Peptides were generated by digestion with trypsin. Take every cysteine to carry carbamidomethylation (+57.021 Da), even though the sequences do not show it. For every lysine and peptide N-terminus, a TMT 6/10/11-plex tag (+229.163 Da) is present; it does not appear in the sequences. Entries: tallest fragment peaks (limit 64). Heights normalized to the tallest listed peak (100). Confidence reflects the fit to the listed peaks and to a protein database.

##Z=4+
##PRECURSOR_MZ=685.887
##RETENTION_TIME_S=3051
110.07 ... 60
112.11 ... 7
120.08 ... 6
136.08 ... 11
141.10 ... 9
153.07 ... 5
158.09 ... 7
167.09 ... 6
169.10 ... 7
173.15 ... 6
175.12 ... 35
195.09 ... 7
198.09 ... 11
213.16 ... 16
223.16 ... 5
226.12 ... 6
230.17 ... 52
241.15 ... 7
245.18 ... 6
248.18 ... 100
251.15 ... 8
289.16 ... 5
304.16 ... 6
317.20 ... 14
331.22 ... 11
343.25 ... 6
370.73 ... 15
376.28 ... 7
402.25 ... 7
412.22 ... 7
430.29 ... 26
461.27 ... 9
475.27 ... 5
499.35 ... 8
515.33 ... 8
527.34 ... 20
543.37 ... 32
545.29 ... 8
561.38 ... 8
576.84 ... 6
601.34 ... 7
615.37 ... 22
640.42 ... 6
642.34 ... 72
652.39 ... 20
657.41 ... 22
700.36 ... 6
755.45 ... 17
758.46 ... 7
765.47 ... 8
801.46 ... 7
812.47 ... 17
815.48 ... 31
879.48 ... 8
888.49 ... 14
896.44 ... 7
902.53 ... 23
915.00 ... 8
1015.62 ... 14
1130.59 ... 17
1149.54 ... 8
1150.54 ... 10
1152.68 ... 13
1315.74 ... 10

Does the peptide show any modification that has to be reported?
No.

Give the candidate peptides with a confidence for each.
TVINTGPAGGQTVYHLHIHLLGGR
Certainty: 0.99

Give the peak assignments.
Imm-H = 110.07; Imm-Y = 136.08; y(1)-NH3 = 158.09; y(1) = 175.12; internal GPA = 226.12; tag ion = 230.17; y(3) = 289.16; b(1) = 331.22; y(4) = 402.25; b(2) = 430.29; y(5) = 515.33; b(3) = 543.37; y(10)^2 = 576.84; y(6) = 652.39; b(4) = 657.41; b(5) = 758.46; y(7) = 765.47; b(6) = 815.48; y(16)^2 = 879.48; y(8) = 902.53; y(17)^2 = 915.00; y(9) = 1015.62; y(10) = 1152.68; y(11) = 1315.74

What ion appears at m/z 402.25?
Ion: y(4). m/z: 402.25. Corresponds to the last 4 residues (LGGR), charge 1+.

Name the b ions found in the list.
b1, b2, b3, b4, b5 and b6.

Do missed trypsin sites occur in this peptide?
Zero.